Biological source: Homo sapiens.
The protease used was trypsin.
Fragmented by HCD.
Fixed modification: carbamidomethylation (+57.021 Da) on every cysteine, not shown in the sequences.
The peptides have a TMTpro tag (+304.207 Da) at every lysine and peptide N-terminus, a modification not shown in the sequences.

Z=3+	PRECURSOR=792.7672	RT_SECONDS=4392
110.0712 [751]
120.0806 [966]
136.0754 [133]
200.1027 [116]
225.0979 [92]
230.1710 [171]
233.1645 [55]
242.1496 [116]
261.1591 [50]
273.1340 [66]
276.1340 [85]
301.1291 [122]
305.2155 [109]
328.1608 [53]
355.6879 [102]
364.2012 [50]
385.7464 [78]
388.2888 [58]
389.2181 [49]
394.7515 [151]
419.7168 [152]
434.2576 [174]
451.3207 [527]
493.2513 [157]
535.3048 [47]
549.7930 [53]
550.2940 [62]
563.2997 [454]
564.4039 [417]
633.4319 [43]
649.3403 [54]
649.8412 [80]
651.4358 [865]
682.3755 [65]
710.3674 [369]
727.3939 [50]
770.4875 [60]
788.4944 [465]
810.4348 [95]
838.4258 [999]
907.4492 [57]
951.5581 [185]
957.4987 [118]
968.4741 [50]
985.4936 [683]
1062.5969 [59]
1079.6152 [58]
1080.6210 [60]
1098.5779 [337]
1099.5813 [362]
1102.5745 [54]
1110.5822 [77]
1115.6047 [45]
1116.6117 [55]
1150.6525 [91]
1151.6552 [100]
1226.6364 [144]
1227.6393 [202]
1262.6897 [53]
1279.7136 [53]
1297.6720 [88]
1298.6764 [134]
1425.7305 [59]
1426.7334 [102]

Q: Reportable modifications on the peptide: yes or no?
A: No, none to report.

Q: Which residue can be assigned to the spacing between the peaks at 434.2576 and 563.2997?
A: Delta = 129.0421; match: glutamate (E) (residue mass 129.0426).

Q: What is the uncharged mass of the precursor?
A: 2375.280 Da [(m/z − 1.00728) × 3].

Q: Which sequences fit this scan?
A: EEFQFLQAQYHSLK (confidence 99%)

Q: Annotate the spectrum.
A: immonium H (110.07) | immonium F (120.08) | immonium Y (136.08) | int(QA) (200.10) | int(HS) (225.10) | int(FL-CO) (233.16) | int(LQ) (242.15) | int(FL) (261.16) | int(YH-CO) (273.13) | int(FQ) (276.13) | int(YH) (301.13) | tag ion (305.22) | int(QAQ) (328.16) | y4-H2O^2 (385.75) | int(QFL) (389.22) | y4^2 (394.75) | b1 (434.26) | y1 (451.32) | a2 (535.30) | b2 (563.30) | y2 (564.40) | y3 (651.44) | a3 (682.38) | b3 (710.37) | y4-H2O (770.49) | y4 (788.49) | a4 (810.43) | b4 (838.43) | y5 (951.56) | a5 (957.50) | b5-NH3 (968.47) | b5 (985.49) | y6-NH3 (1062.60) | y6 (1079.62) | y6 iso1 (1080.62) | b6 (1098.58) | b6 iso1 (1099.58) | y7 (1150.65) | y7 iso1 (1151.66) | b7 (1226.64) | b7 iso1 (1227.64) | b8 (1297.67) | b8 iso1 (1298.68) | b9 (1425.73) | b9 iso1 (1426.73)

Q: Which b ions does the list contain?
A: b1, b2, b3, b4, b5, b6, b7, b8 and b9.

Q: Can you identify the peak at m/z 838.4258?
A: m/z 838.4258 represents b4, namely the first 4 residues (EEFQ), charge 1+.